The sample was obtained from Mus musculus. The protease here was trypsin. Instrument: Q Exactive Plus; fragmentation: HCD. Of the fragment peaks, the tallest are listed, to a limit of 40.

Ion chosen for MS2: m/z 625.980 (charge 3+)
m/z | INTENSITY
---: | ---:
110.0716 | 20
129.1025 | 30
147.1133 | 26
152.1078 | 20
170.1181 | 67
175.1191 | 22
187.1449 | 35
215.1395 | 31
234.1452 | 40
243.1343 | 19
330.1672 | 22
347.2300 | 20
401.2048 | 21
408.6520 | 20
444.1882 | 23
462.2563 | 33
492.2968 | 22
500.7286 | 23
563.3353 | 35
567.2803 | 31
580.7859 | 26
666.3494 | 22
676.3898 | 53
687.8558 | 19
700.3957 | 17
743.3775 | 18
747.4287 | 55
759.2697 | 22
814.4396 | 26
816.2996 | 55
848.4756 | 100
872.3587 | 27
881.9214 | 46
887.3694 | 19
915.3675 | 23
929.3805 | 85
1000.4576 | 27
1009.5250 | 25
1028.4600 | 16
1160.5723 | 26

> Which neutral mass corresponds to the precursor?
Taking the proton mass 1.00728 off the m/z and then multiplying by 3 gives 1874.918 Da.

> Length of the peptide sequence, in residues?
Length: 16 residues.

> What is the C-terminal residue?
Lysine, i.e. K.

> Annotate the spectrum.
* 147.11 = y1
* 234.15 = y2
* 347.23 = y3
* 462.26 = y4
* 676.39 = y5
* 747.43 = y6
* 848.48 = y7
* 881.92 = y15^2
* 872.36 = b7
* 929.38 = b8
* 129.10 = y1-H2O
* 401.20 = int(AK(+86.04)D)
* 759.27 = int(PC(+57.02)RDDD)

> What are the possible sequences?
{"LPC(+57.02)RDDDGVTAK(+86.04)DLSK": 0.90}

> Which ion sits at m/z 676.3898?
The signal at m/z 676.3898 is annotated y5: the last 5 residues (KDLSK), charge 1+.